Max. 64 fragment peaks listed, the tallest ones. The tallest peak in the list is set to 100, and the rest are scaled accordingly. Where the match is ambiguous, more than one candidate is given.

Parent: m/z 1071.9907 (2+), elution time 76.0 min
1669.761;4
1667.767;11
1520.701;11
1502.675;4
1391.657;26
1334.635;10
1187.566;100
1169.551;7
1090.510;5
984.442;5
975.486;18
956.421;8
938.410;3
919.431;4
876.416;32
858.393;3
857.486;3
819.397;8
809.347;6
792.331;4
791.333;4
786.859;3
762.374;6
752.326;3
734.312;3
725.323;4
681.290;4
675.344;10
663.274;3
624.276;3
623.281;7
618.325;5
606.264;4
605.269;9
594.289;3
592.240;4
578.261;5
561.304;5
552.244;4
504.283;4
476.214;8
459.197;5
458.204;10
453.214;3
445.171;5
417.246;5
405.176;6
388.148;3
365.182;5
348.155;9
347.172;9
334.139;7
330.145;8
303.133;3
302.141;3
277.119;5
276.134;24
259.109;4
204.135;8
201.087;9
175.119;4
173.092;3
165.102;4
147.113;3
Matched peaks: 147.113 (y1 +K), 204.135 (y2 +G), 417.246 (y5 +GGV), 504.283 (y6 +S), 561.304 (y7 +G), 618.325 (y8 +G), 675.344 (y9 +G), 762.374 (y10 +S), 819.397 (y11 +G), 876.416 (y12 +G), 975.486 (y13 +V), 1090.510 (y14 +D), 1187.566 (y15 +P), 594.289 (y15^2+), 1334.635 (y16 +F), 1391.657 (y17 +G), 1520.701 (y18 +E), 1667.767 (y19 +F), 201.087 (b2 +EA), 348.155 (b3 +F), 476.214 (b4 +Q), 623.281 (b5 +F), 752.326 (b6 +E), 809.347 (b7 +G), 956.421 (b8 +F), 1169.551 (y15-H2O), 1502.675 (y18-H2O), 330.145 (b3-H2O), 458.204 (b4-H2O), 605.269 (b5-H2O), 734.312 (b6-H2O), 791.333 (b7-H2O), 938.410 (b8-H2O), 173.092 (a2), 259.109 (internal FE-H2O), 276.134 (internal FQ), 277.119 (internal FE), 334.139 (internal FEG), 347.172 (internal AFQ), 405.176 (internal QFE), 552.244 (internal FQFE)
Best hit: EAFQFEGFPDVGGSGGGSGGVGK
ID confidence: 99%
Next best: none in contention
Modified residues: none
Formula: C94H135N25O33
Calculated monoisotopic mass: 2141.9654 Da
Share of listed intensity explained: 83%
Bond coverage: 19 of 22
Taxon: Ectocarpus siliculosus

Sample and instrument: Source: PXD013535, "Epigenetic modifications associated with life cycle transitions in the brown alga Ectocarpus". Organism(s): Ectocarpus siliculosus. Sample details: strain: Ec32; material: histones from isolated nuclei; extract: acid-extracted histones, SDS-PAGE gel band, protease digest. Enzymatic digestion was performed using trypsin. Acquisition details: instrument Q Exactive HF-X, fragmentation HCD.